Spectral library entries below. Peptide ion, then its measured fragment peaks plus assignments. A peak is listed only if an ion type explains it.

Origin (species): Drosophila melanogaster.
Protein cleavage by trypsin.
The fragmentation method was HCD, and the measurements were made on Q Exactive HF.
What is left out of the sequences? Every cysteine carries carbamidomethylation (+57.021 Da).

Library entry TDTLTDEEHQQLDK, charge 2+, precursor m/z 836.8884
129.102 16 y1-H2O
130.086 18 y1-NH3
147.113 16 y1
217.082 75 b2
262.139 15 y2
300.119 63 b3-H2O
318.129 86 b3
375.225 19 y3
728.852 18 y12++
768.400 53 y6
1026.483 17 y8
1141.514 74 y9
1224.548 16 y10-H2O
1242.543 100 y10
Probability correct: 99%

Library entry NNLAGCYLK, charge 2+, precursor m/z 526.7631
84.081 29 K-NH3 immonium
86.097 100 L/I immonium
87.056 16 a1
129.103 41 y1-H2O
130.087 21 y1-NH3
133.043 5 C(cam) immonium
136.076 22 Y immonium
147.113 44 y1
212.067 21 b2-NH3
229.094 41 b2
260.197 10 y2
289.096 10 internal AGC
325.151 5 b3-NH3
342.177 12 b3
640.312 31 y5
711.347 39 y6
824.433 18 y7
Probability correct: 99%

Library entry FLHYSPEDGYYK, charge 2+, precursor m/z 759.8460
110.071 100 H immonium
120.081 22 F immonium
129.102 20 y1-H2O
130.086 14 y1-NH3
136.075 43 Y immonium
147.112 22 y1
227.103 4 internal PE
233.164 16 a2
251.150 11 internal LH
261.159 2 b2
273.134 23 internal HY-CO
292.164 3 y2-H2O
301.129 33 internal HY
310.175 22 y2
336.115 2 internal DGY
342.128 7 internal PED
380.207 17 b3-H2O
388.161 6 internal HYS
398.217 72 b3
414.212 2 internal LHY
473.238 5 y3
530.260 30 y4
533.288 8 a4
561.279 9 b4
562.209 4 internal PEDGY
620.767 7 y10-H2O++
621.256 11 y10-NH3++
629.771 41 y10++
645.285 15 y5
648.312 10 b5
725.272 2 internal PEDGYY
871.379 40 y7
958.414 58 y8
1046.454 6 b9
1103.469 7 y9-H2O
1121.478 48 y9
1209.513 7 b10
1258.532 11 y10
Probability correct: 99%